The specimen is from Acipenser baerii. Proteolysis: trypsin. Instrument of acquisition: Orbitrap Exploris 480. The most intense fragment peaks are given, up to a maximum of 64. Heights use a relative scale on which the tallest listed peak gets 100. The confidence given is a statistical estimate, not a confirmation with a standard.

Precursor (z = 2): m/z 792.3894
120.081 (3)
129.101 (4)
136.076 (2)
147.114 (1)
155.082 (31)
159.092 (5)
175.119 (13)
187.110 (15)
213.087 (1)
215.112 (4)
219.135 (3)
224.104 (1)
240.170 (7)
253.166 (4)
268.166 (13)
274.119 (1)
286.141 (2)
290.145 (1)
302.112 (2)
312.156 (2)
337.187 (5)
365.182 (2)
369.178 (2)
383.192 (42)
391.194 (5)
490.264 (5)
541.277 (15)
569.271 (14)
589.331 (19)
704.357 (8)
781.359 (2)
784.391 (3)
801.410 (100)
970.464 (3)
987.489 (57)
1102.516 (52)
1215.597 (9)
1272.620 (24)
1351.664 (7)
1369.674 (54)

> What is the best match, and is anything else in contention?
1. DVPGIDWPDVVTDR - 99%

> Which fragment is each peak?
int. PG 155.082; imm(W) 159.092; y1 175.119; a2 187.110; int. PD 213.087; int. PGI 268.166; int. DW-CO 274.119; int. GID 286.141; y2 290.145; int. DW 302.112; b3 312.156; b4 369.178; int. PGID 383.192; y3 391.194; y4 490.264; int. PGIDW 569.271; y5 589.331; y6 704.357; y7 801.410; y8-NH3 970.464; y8 987.489; y9 1102.516; y10 1215.597; y11 1272.620; y12-H2O 1351.664; y12 1369.674

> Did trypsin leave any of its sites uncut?
None present.

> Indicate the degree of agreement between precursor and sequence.
The calculated m/z comes out at 792.3886, for an error of +1.0 ppm.